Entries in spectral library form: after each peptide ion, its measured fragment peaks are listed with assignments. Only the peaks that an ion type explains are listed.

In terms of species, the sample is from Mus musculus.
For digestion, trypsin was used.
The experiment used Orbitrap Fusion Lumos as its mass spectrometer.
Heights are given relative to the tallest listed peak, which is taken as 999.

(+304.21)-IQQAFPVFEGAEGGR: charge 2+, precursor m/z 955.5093
120.0808 115 imm. F
158.0922 103 y1-NH3
169.1337 137 int. PV-CO
175.1190 210 y1
197.1280 102 int. PV
289.1619 503 y3
305.2144 640 tag ion
316.1685 77 int. AFP
344.1956 108 int. FPV
390.3037 497 a1
418.2987 999 b1
473.2427 82 int. PVFE
489.2385 82 y5
518.3615 97 a2
546.2633 792 y6
546.3577 452 b2
646.4235 128 a3
674.4169 456 b3
675.3060 148 y7
745.4527 539 b4
822.3777 148 y8
864.5254 152 a5
892.5225 556 b5
921.4366 95 y9
1001.4677 123 y10-NH3
1018.4947 922 y10
1148.5328 98 y11-NH3
1165.5679 412 y11
1236.5957 311 y12
1364.6633 259 y13
1474.7070 176 y14-H2O
1492.7224 556 y14
1678.8733 104 b13
Assignment confidence: almost certain